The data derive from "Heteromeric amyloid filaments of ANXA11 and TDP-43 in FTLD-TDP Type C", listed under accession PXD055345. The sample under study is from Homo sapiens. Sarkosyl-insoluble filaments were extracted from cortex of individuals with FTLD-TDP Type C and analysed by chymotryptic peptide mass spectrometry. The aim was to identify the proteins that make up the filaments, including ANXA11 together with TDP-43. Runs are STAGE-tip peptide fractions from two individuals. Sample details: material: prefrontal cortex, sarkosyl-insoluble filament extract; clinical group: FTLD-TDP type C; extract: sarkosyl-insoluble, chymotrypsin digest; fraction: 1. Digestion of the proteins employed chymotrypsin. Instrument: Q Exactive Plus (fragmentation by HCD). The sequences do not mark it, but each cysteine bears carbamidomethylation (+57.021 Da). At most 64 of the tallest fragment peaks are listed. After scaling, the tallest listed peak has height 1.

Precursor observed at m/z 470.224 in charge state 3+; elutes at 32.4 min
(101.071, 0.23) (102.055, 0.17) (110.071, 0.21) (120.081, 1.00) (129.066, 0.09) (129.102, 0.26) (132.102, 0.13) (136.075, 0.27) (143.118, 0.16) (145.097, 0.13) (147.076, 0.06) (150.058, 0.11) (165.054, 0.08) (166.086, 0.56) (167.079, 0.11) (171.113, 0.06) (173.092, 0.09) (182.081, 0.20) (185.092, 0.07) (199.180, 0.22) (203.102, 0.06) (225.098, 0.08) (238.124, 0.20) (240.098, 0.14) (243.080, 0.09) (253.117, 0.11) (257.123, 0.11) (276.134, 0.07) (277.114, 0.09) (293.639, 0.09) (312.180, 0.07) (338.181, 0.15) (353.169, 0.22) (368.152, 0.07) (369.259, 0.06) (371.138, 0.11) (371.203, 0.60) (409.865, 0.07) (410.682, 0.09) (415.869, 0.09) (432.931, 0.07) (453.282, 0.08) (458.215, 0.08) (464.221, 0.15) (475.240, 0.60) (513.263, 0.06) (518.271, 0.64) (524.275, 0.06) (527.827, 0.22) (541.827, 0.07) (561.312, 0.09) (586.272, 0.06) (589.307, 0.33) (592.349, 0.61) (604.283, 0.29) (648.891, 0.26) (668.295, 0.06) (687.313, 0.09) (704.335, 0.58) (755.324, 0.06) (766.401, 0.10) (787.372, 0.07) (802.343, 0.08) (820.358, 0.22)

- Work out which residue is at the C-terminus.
  Tyrosine, Y.

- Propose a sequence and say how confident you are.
  - RVDFADTEHRY [near certain, 99%]

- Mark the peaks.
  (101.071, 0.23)[unassigned] (102.055, 0.17)[imm(E)] (110.071, 0.21)[imm(H)] (120.081, 1.00)[b_2-NH3++] (129.066, 0.09)[unassigned] (129.102, 0.26)[unassigned] (132.102, 0.13)[unassigned] (136.075, 0.27)[imm(Y)] (143.118, 0.16)[unassigned] (145.097, 0.13)[unassigned] (147.076, 0.06)[unassigned] (150.058, 0.11)[unassigned] (165.054, 0.08)[unassigned] (166.086, 0.56)[unassigned] (167.079, 0.11)[unassigned] (171.113, 0.06)[unassigned] (173.092, 0.09)[unassigned] (182.081, 0.20)[y_1+] (185.092, 0.07)[unassigned] (199.180, 0.22)[unassigned] (203.102, 0.06)[unassigned] (225.098, 0.08)[unassigned] (238.124, 0.20)[y_3++] (240.098, 0.14)[unassigned] (243.080, 0.09)[unassigned] (253.117, 0.11)[unassigned] (257.123, 0.11)[unassigned] (276.134, 0.07)[unassigned] (277.114, 0.09)[unassigned] (293.639, 0.09)[y_4-H2O++] (312.180, 0.07)[unassigned] (338.181, 0.15)[y_2+] (353.169, 0.22)[y_5++] (368.152, 0.07)[unassigned] (369.259, 0.06)[unassigned] (371.138, 0.11)[unassigned] (371.203, 0.60)[b_3+] (409.865, 0.07)[unassigned] (410.682, 0.09)[y_6++] (415.869, 0.09)[unassigned] (432.931, 0.07)[unassigned] (453.282, 0.08)[unassigned] (458.215, 0.08)[y_3-NH3+] (464.221, 0.15)[p-H2O+++] (475.240, 0.60)[y_3+] (513.263, 0.06)[unassigned] (518.271, 0.64)[b_4+] (524.275, 0.06)[unassigned] (527.827, 0.22)[unassigned] (541.827, 0.07)[unassigned] (561.312, 0.09)[a_5+] (586.272, 0.06)[y_4-H2O+] (589.307, 0.33)[b_5+] (592.349, 0.61)[unassigned] (604.283, 0.29)[y_4+] (648.891, 0.26)[unassigned] (668.295, 0.06)[unassigned] (687.313, 0.09)[b_6-NH3+] (704.335, 0.58)[b_6+] (755.324, 0.06)[unassigned] (766.401, 0.10)[unassigned] (787.372, 0.07)[b_7-H2O+] (802.343, 0.08)[y_6-H2O+] (820.358, 0.22)[y_6+]

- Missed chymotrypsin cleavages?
  1 missed: after F4.

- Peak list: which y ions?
  y1, y2, y3, y4, y5 and y6.